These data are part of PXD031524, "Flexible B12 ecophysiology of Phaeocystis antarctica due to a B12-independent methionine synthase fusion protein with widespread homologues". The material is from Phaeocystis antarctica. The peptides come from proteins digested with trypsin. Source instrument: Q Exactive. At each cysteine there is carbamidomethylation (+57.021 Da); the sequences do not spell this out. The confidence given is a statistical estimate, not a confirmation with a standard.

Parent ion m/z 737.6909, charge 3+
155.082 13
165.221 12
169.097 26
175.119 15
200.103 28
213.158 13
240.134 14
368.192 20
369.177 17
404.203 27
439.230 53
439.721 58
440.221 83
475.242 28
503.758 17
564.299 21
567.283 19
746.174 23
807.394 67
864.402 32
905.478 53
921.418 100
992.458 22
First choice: GAAPAAGAAPAAEAAAAGGGGETASSAK (prob. 0.90)
PTMs: none
Chemical formula: C90H147N29O36
Intensity explained: 58%
Backbone bonds with an ion: 9 of 27
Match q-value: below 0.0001
Neutral mass: 2210.051 Da
Order not shown by the fragments: G1-A3, P4-A5, G7-A8, A9-A16, G20-E22, T23-K28
Annotated peaks: {"564.299": "y(6)", "807.394": "y(9)", "404.203": "y(9)++", "864.402": "y(10)", "921.418": "y(11)", "992.458": "y(12)", "200.103": "b(3)", "368.192": "b(5)", "439.230": "b(6)", "567.283": "b(8)", "169.097": "internal AP", "240.134": "internal AAP", "369.177": "internal PAAE"}